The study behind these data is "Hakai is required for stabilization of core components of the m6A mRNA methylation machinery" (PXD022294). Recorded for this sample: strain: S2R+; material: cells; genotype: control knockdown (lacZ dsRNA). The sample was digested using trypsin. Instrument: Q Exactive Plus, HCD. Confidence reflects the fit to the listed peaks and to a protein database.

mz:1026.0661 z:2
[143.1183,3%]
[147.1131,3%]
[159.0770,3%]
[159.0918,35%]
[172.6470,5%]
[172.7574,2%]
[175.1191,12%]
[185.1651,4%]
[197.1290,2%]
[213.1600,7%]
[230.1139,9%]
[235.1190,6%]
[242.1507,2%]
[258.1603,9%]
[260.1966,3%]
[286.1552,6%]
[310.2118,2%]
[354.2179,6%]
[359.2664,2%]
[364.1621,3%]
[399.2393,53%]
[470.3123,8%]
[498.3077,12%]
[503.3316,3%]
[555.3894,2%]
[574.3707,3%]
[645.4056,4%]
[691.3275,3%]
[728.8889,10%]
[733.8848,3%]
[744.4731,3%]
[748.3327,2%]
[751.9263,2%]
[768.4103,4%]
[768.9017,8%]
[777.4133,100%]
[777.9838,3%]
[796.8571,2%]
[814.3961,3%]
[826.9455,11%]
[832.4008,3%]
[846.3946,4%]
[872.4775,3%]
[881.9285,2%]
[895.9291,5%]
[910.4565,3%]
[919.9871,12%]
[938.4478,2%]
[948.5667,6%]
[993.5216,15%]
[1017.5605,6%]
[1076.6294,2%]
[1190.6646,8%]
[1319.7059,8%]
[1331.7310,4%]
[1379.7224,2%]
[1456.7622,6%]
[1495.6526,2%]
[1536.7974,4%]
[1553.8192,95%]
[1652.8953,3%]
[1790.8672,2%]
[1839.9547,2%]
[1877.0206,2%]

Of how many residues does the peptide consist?
Residues: 18.

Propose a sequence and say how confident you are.
* LVWVPHENQGFVAASIKR (very high)

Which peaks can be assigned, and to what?
int. AS (159.0770), Imm-W (159.0918), y1 (175.1191), a2 (185.1651), int. VP (197.1290), b2 (213.1600), int. AAS (230.1139), int. PH (235.1190), int. VAA (242.1507), int. VW-CO (258.1603), int. VW (286.1552), int. PHE (364.1621), b3 (399.2393), a4 (470.3123), b4 (498.3077), y4 (503.3316), y5 (574.3707), y6 (645.4056), y13 2+ (728.8889), y7 (744.4731), y14-H2O 2+ (768.4103), y14-NH3 2+ (768.9017), y14 2+ (777.4133), y15 2+ (826.9455), y16 2+ (919.9871), y9 (948.5667), y10 (1076.6294), y11 (1190.6646), y12 (1319.7059), y13 (1456.7622), y14-NH3 (1536.7974), y14 (1553.8192), y15 (1652.8953), b17 (1877.0206)